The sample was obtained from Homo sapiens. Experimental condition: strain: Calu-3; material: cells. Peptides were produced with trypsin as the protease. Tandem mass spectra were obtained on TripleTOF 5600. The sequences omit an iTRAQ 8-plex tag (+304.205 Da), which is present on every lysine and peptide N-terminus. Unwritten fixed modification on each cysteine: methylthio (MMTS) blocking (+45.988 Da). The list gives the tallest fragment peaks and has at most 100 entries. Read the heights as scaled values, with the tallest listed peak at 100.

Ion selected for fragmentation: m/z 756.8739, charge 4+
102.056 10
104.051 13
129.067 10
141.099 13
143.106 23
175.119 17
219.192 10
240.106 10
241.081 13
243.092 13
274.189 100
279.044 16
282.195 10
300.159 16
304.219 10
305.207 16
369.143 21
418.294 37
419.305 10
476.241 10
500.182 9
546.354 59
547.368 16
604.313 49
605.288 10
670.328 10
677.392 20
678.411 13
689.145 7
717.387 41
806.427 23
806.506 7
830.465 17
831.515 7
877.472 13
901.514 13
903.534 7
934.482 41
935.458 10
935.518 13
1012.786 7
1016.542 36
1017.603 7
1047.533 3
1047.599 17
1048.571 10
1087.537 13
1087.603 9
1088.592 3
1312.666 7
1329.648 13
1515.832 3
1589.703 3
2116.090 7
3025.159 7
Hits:
1. LQMEAGLCEEQLNQADALLQSDVR - firm
Mods: only the fixed ones
Elemental formula: C118[13C]7H210N35[15N]O44S3
Monoisotopic mass: 3023.4669 Da
Share of listed intensity explained: 61%
Bond coverage: 15 of 23
Organism: Homo sapiens
Measured neutral mass: 3023.466 Da
Stretches of unproven order: C8-A15, S21-D22
Assigned peaks: 175.119 (y1); 274.189 (y2); 476.241 (y4); 604.313 (y5); 717.387 (y6); 830.465 (y7); 901.514 (y8); 1016.542 (y9); 418.294 (b1); 546.354 (b2); 677.392 (b3); 806.427 (b4); 877.472 (b5); 934.482 (b6); 1047.599 (b7); 1312.666 (y12-NH3); 129.067 (internal-AG); 279.044 (internal-CE); 102.056 (immonium E); 104.051 (immonium M)